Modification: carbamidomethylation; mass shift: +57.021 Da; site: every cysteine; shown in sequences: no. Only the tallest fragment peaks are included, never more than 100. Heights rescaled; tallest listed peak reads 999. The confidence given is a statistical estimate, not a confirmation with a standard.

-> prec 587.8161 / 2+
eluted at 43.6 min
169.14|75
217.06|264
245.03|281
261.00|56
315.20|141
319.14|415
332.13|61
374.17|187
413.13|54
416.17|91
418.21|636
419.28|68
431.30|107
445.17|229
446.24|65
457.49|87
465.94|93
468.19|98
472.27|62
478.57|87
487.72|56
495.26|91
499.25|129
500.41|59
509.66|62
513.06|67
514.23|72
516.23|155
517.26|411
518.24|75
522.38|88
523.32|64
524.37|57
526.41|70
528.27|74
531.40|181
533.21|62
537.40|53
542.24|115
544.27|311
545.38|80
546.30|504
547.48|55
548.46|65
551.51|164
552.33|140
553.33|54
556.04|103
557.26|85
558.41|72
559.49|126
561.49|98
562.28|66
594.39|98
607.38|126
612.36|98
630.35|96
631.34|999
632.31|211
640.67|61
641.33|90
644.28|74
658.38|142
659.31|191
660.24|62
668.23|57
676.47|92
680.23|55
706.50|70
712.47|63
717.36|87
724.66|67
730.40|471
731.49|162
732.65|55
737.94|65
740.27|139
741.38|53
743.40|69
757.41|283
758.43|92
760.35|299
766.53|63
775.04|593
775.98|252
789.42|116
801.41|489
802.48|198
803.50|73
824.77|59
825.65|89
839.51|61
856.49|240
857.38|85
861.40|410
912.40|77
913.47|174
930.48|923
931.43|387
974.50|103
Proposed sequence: IMEAVNVVGSR
Match probability: 0.99
Monoisotopic mass: 1173.6176 Da | Share of listed intensity explained: 57% | Cleavages seen: 9 of 10 | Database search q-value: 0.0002 | Species: Trypanosoma cruzi | Measured neutral mass: 1173.618 Da
Assignments:
| m/z | ion |
|---|---|
| 217.06 | a2 |
| 245.03 | b2 |
| 319.14 | y3 |
| 374.17 | b3 |
| 418.21 | y4 |
| 419.28 | y4 isotope |
| 445.17 | b4 |
| 446.24 | b4 isotope |
| 465.94 | y9 2+ |
| 499.25 | y5-H2O |
| 500.41 | y5-H2O isotope |
| 516.23 | a5 |
| 517.26 | y5 |
| 518.24 | y5 isotope |
| 531.40 | y10 2+ |
| 544.27 | b5 |
| 545.38 | b5 isotope |
| 630.35 | a6 |
| 631.34 | y6 |
| 632.31 | y6 isotope |
| 641.33 | b6-NH3 |
| 658.38 | b6 |
| 712.47 | y7-H2O |
| 730.40 | y7 |
| 731.49 | y7 isotope |
| 740.27 | b7-NH3 |
| 741.38 | b7-NH3 isotope |
| 757.41 | b7 |
| 758.43 | b7 isotope |
| 801.41 | y8 |
| 802.48 | y8 isotope |
| 839.51 | b8-NH3 |
| 856.49 | b8 |
| 857.38 | b8 isotope |
| 912.40 | y9-H2O |
| 913.47 | b9 |
| 930.48 | y9 |
| 931.43 | y9 isotope |

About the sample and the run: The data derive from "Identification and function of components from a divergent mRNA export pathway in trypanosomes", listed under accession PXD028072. The sample was obtained from Trypanosoma cruzi Dm28c. Experimental condition: strain: Dm28c; genotype: wild type. Proteins were proteolysed with trypsin. The instrument was LTQ Orbitrap XL ETD. Fragment m/z values are accurate only to about 0.5.